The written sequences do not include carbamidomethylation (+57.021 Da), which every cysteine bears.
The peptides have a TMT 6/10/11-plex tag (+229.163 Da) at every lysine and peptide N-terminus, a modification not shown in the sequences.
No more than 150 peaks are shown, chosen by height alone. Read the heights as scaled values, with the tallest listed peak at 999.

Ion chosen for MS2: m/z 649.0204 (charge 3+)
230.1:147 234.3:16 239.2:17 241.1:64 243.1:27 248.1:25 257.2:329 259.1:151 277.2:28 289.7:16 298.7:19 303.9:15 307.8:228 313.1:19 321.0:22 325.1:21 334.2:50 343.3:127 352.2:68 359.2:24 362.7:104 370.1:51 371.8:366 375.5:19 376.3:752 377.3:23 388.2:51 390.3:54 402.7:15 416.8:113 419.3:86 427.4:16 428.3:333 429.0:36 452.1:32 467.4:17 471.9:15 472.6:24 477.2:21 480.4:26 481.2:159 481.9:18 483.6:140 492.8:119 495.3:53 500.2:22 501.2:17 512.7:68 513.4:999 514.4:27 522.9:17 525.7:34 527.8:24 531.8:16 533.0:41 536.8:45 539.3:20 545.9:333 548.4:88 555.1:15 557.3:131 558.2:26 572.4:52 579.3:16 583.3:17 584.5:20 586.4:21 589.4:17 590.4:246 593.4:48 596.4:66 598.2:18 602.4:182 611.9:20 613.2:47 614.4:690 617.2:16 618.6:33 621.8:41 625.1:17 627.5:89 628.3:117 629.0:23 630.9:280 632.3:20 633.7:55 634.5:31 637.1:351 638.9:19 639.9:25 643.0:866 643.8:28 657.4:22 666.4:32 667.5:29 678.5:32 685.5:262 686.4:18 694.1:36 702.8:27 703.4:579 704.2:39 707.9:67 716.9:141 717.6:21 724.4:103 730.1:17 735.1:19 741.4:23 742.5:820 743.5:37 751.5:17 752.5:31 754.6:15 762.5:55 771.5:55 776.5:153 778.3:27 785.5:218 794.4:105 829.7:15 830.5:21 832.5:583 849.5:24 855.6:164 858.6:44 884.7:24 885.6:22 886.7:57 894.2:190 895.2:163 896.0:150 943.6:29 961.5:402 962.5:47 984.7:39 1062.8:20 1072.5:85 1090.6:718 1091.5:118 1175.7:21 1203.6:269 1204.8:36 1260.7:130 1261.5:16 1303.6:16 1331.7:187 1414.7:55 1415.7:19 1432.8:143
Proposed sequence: CSLLEEELGATHK
Probability correct: 99%
Other contenders: nothing close
Formula: C78[13C]8H143N19[15N]2O27S | Monoisotopic mass: 1944.0392 Da | Bonds covered: 12 of 12 | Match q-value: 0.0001 | From protein: Liprin-alpha-1 (PPFIA1, Q13136) | Precursor neutral mass: 1944.039 Da
Annotation: [(513.4, "y2"), (643.0, "parent-H2O(3+)"), (742.5, "y5"), (376.3, "y1"), (1090.6, "b7"), (614.4, "y3"), (832.5, "b5"), (703.4, "b4"), (961.5, "b6"), (371.8, "y5(2+)"), (545.9, "b7(2+)"), (428.3, "y6(2+)"), (257.2, "y2(2+)"), (630.9, "b9(2+)"), (1203.6, "b8"), (685.5, "y4"), (590.4, "b3"), (307.8, "y3(2+)"), (785.5, "b12(2+)"), (1331.7, "b10"), (602.4, "b8(2+)"), (855.6, "y6"), (481.2, "b6(2+)"), (776.5, "b12-H2O(2+)"), (1432.8, "b11"), (716.9, "b11(2+)"), (557.3, "y8(2+)"), (1260.7, "b9"), (343.3, "y4(2+)"), (492.8, "y7(2+)"), (1091.5, "b7 iso1"), (416.8, "b5(2+)"), (724.4, "y5-H2O"), (548.4, "y8-H2O(2+)"), (419.3, "y6-H2O(2+)"), (596.4, "y3-H2O"), (1414.7, "b11-H2O"), (390.3, "b1"), (572.4, "b3-H2O"), (962.5, "b6 iso1"), (984.7, "y7"), (743.5, "y5 iso1"), (1204.8, "b8 iso1"), (678.5, "y10(2+)"), (666.4, "b10(2+)"), (514.4, "y2 iso1"), (377.3, "y1 iso1"), (477.2, "b2"), (1415.7, "b11-H2O iso1"), (686.4, "y4 iso1")]

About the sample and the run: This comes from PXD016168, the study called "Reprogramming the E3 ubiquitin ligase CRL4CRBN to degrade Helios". The sample derives from Homo sapiens. Experimental condition: run type: fraction series; strain: Jurkat; material: cells; health: T-cell acute lymphoblastic leukemia cell line; time: 4 hours; tmt channels: vehicle (DMSO) x3, ALV1 1 µM, ALV2 1 µM; fraction: 11. Protease for the digest: trypsin. Fragment spectra were generated by CID and measured on Orbitrap Fusion Lumos. MS2 resolution: low (0.5 m/z tolerance).